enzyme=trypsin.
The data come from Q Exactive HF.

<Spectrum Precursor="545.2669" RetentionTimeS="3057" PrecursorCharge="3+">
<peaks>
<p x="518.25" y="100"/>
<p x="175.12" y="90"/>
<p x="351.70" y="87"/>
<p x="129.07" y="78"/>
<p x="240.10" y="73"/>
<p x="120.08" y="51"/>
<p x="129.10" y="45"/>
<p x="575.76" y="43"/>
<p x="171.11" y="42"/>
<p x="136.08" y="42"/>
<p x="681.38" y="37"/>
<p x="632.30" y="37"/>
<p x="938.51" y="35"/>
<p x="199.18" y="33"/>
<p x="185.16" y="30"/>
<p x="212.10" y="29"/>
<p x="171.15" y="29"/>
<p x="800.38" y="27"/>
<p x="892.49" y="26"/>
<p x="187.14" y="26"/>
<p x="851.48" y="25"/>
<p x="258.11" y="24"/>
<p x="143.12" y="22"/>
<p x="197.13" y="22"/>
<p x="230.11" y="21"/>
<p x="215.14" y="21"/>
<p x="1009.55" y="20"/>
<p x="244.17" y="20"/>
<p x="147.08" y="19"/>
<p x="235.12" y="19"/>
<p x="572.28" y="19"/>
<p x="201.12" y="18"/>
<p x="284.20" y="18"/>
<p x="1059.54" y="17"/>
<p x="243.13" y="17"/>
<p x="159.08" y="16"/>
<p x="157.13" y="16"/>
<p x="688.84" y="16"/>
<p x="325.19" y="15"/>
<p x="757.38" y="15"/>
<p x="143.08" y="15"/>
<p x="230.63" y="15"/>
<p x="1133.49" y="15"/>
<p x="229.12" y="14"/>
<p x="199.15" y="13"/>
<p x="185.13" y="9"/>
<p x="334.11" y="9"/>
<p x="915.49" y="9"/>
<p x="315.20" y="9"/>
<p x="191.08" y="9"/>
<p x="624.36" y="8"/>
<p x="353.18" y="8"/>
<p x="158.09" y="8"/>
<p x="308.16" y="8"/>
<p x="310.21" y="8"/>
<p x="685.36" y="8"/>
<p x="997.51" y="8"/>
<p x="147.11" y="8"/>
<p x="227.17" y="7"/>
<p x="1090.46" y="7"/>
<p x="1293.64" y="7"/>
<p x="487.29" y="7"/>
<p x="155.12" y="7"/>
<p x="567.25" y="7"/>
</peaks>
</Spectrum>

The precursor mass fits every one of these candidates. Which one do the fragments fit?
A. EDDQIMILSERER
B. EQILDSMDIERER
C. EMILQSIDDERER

Pick B, EQILDSMDIERER. Looking at matched b and y ions, we get 2 for A, 8 for B and 2 for C.

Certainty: secure, 99%
Fragment matches:
175.12: y1
230.63: y3++
351.70: y5++
518.25: y8++
575.76: y9++
632.30: y10++
688.84: y11++
258.11: b2
158.09: y1-NH3
572.28: y4-NH3
685.36: y5-NH3
800.38: y6-NH3
1133.49: y9-NH3
240.10: b2-H2O
353.18: b3-H2O
230.11: a2
334.11: int(DSM)